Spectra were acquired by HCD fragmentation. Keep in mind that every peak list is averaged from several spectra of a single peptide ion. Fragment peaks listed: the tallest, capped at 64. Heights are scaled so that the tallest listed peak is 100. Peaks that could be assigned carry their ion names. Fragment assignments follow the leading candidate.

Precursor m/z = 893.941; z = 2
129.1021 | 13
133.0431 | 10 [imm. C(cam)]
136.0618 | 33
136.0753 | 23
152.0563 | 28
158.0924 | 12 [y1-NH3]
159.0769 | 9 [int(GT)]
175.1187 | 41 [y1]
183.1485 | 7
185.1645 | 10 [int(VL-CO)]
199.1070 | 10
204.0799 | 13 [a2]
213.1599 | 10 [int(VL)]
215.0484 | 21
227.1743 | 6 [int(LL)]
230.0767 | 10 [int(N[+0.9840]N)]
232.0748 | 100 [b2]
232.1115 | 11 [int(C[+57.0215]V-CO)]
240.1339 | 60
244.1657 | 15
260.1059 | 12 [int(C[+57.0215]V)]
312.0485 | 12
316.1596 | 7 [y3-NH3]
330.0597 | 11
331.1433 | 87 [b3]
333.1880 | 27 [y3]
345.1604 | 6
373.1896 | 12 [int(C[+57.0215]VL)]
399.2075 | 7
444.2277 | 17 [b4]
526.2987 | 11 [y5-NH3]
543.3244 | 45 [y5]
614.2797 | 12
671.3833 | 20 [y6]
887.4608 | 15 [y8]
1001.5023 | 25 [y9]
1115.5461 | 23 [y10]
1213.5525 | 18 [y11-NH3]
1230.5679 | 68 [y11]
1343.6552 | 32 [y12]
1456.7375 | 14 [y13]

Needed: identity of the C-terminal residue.
R = arginine.

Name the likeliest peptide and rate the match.
AC[+57.0215]VLLN[+0.9840]NNSEQPIGTR - probable, 95%

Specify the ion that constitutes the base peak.
m/z 232.0748 corresponds to b2, i.e. the first 2 residues (AC), charge 1+.

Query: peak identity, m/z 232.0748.
You are looking at b2 at m/z 232.0748, which corresponds to the first 2 residues (AC), charge 1+.

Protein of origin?
Large ribosomal subunit protein uL14 (rplN, P0ADY3), residues 83 to 98.